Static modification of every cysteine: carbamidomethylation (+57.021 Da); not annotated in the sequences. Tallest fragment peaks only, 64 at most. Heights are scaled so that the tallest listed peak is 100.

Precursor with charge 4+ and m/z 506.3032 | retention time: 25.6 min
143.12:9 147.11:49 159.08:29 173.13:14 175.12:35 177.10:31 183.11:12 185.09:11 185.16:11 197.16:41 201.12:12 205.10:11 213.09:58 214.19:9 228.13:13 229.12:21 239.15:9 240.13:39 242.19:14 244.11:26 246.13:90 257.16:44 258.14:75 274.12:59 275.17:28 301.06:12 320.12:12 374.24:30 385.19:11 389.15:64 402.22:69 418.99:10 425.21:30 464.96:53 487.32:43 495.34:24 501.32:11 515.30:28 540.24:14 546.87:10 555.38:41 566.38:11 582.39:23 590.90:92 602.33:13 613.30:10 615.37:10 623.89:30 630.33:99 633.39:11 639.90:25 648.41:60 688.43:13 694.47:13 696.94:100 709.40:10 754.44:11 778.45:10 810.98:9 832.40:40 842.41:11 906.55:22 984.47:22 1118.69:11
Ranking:
1. KICLDPDAPRIKKIVQK [near certain, 99%]
Modified residues: only the fixed ones
Calculated monoisotopic mass: 2021.1820 Da
Protein: Platelet basic protein (PPBP, P02775)
Taxon: Homo sapiens
Order not fixed by the main ion series: K1-I2, P9-K13
Identified fragments:
147.11: y1
275.17: y2
374.24: y3
487.32: y4
555.38: y9++
590.90: y10++
648.41: y11++
696.94: y12++
464.96: y12+++
754.44: y13++
810.98: y14++
242.19: b2
402.22: b3
515.30: b4
630.33: b5
842.41: b7
257.16: y2-H2O
258.14: y2-NH3
546.87: y9-NH3++
582.39: y10-NH3++
639.90: y11-NH3++
688.43: y12-NH3++
385.19: b3-NH3
613.30: b5-NH3
214.19: a2
602.33: a5
185.09: int. DP-CO
201.12: int. LD-CO
213.09: int. DP
228.13: int. VQ
229.12: int. LD
246.13: int. IC-CO
274.12: int. IC
389.15: int. CLD
495.34: int. PRIK

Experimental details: Sample: Homo sapiens. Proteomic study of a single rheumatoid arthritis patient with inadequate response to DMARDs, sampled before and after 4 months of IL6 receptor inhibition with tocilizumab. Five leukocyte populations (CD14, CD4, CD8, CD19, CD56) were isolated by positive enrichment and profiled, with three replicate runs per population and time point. Conditions of this sample: clinical group: rheumatoid arthritis; material: CD14+ monocytes; method: LC-MS/MS Q Exactive. Enzyme: trypsin. Fragmentation technique: HCD.